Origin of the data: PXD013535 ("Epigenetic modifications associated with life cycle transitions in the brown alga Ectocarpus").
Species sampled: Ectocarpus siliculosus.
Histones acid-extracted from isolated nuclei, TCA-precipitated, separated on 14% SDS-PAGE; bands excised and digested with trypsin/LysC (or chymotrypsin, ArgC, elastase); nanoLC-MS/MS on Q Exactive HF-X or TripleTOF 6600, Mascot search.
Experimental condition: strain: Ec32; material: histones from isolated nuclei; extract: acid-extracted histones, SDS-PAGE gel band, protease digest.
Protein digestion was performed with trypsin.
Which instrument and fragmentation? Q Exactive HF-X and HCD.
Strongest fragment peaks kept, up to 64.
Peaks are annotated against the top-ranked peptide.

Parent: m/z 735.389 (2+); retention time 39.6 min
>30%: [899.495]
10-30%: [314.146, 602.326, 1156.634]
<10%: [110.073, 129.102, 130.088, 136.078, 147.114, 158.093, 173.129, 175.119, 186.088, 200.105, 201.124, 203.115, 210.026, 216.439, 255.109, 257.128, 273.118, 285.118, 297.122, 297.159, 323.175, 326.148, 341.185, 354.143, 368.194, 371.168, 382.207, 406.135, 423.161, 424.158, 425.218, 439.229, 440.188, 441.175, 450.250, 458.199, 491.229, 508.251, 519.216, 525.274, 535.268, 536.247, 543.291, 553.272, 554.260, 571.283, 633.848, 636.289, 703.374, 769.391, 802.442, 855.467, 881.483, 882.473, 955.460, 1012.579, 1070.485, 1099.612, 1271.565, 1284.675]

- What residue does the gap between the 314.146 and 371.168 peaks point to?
  The residue matching the gap of 57.022 is glycine (G), residue mass 57.021.

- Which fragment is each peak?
  m/z 158.093: a2
m/z 173.129: internal SI-28
m/z 175.119: y1
m/z 186.088: b2
m/z 200.105: internal AQ
m/z 201.124: internal SI
m/z 255.109: internal QGS-18
m/z 273.118: internal QGS
m/z 297.122: b3-17
m/z 314.146: b3
m/z 354.143: b4-17
m/z 371.168: b4
m/z 440.188: b5-18
m/z 441.175: b5-17
m/z 450.250: y9^2+
m/z 458.199: b5
m/z 543.291: a6
m/z 553.272: b6-18
m/z 554.260: b6-17
m/z 571.283: b6
m/z 602.326: y6
m/z 633.848: y13-18^2+
m/z 703.374: y7
m/z 802.442: y8
m/z 881.483: y9-18
m/z 882.473: y9-17
m/z 899.495: y9
m/z 1012.579: y10
m/z 1099.612: y11
m/z 1156.634: y12

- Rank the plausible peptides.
  NAQGSIPVTPGTATR
Confidence: 0.99
Not ruled out: none in contention

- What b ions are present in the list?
  b2, b3, b4, b5 and b6.

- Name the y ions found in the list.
  y1, y6, y7, y8, y9, y10, y11 and y12.

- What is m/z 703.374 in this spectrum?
  It is y7 at m/z 703.374: the last 7 residues (TPGTATR), charge 1+.

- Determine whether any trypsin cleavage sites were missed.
  It has none.